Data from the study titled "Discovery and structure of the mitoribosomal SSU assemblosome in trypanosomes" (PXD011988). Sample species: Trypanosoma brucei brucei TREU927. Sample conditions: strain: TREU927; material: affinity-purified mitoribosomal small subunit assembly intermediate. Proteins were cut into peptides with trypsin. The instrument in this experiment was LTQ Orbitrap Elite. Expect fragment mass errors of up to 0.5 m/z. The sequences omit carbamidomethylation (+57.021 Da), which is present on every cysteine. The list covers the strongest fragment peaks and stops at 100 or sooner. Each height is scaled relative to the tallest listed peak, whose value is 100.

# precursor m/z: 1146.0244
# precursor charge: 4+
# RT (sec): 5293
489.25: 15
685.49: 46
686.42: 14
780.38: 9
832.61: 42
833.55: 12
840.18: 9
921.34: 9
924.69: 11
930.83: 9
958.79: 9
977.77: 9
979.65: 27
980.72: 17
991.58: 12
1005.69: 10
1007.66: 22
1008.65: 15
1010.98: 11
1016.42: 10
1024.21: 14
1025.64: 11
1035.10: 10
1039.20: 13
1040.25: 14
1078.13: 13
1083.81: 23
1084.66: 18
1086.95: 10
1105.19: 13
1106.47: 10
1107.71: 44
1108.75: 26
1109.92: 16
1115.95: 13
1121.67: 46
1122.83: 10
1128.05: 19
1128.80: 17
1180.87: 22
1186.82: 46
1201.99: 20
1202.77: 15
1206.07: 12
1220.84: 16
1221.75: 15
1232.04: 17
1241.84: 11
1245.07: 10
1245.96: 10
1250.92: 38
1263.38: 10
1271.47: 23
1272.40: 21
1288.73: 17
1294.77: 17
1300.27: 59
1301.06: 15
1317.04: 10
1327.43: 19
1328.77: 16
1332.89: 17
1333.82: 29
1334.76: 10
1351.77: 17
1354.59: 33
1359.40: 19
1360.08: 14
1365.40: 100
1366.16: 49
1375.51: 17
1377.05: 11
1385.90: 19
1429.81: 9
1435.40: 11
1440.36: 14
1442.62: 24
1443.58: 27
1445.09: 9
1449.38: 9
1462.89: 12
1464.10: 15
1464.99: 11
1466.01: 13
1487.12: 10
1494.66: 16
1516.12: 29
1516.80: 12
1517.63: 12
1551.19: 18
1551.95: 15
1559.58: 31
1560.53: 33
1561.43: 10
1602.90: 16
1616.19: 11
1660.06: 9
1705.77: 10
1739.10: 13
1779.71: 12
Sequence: TYSHPPQLTPTQLSFNDINSMYCVGNDELIQFFPEGLGGR plus a calcium ion in place of two protons (+37.947 Da), site not determined (highly likely, 90%)
Protein match: Small ribosomal subunit protein mS29 (Tb06.3A7.780, Q585C2) | Protein's organism: Trypanosoma brucei
Peak assignments:
489.25: b4
685.49: y7
686.42: y7 M+1
832.61: y8
833.55: y8 M+1
979.65: y9
980.72: y9 M+1
1007.66: b9-H2O
1025.64: b9
1078.13: b19^2
1107.71: y10
1108.75: y10 M+1
1121.67: b20^2
1220.84: y11
1221.75: y11 M+1
1271.47: y22^2
1333.82: y12
1351.77: b12
1462.89: y13
1516.12: y26^2
1559.58: y27^2
1560.53: b27^2